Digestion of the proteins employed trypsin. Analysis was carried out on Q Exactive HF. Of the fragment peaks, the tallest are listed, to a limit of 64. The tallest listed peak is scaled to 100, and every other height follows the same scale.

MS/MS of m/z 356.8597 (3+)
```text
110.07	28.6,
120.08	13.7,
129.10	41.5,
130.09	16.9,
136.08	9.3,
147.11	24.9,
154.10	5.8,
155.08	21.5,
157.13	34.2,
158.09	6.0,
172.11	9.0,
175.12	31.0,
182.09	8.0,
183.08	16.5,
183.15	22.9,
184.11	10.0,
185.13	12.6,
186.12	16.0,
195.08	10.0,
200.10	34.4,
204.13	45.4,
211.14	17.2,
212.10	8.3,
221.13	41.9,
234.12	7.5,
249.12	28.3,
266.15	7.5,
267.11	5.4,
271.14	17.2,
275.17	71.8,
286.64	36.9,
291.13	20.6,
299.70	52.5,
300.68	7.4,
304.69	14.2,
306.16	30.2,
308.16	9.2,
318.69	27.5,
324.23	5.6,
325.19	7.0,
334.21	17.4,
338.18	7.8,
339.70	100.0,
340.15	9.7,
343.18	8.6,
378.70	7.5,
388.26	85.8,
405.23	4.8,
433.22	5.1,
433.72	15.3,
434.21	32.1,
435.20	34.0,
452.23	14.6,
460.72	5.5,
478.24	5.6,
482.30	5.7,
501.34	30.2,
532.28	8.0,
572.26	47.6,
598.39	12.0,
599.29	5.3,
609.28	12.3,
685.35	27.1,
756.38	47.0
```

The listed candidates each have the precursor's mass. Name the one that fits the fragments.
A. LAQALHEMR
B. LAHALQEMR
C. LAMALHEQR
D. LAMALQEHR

A: LAQALHEMR.

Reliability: confident
Peak annotations:
immonium H: 110.07
a2: 157.13
y1-NH3: 158.09
y1: 175.12
b2: 185.13
internal AQA: 271.14
y4++: 286.64
y2: 306.16
y5++: 343.18
y6++: 378.70
y7-H2O++: 433.72
y7-NH3++: 434.21
y3: 435.20
y8++: 478.24
y4: 572.26
y5: 685.35
y6: 756.38